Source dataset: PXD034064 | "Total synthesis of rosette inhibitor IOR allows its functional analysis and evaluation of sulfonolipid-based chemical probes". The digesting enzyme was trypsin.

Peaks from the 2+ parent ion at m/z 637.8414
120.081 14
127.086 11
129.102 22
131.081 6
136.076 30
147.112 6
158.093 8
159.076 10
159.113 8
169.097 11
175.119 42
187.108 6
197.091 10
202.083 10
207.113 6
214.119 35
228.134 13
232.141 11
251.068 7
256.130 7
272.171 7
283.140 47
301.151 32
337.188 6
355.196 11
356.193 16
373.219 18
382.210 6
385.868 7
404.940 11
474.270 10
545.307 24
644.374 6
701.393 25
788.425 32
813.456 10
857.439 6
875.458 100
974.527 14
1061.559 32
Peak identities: 175.119: y1, 373.219: y3, 474.270: y4, 545.307: y5, 644.374: y6, 701.393: y7, 788.425: y8, 875.458: y9, 974.527: y10, 1061.559: y11, 214.119: b2, 301.151: b3, 158.093: y1-NH3, 356.193: y3-NH3, 197.091: b2-NH3, 283.140: b3-H2O, 382.210: b4-H2O, 159.113: int(SV-CO), 169.097: int(SV-H2O), 187.108: int(SV), 202.083: int(NS), 228.134: int(GVA)
Peptide: VNSVSSGVATPTR (prob. 0.99)
Modifications: none | Formula: C52H91N17O20 | Calculated mass: 1273.6626 Da | Mass error: +4.4 ppm | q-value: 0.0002 | Protein's organism: Salpingoeca rosetta | Neutral mass: 1273.668 Da | Stretches of unproven order: V1-N2, P11-T12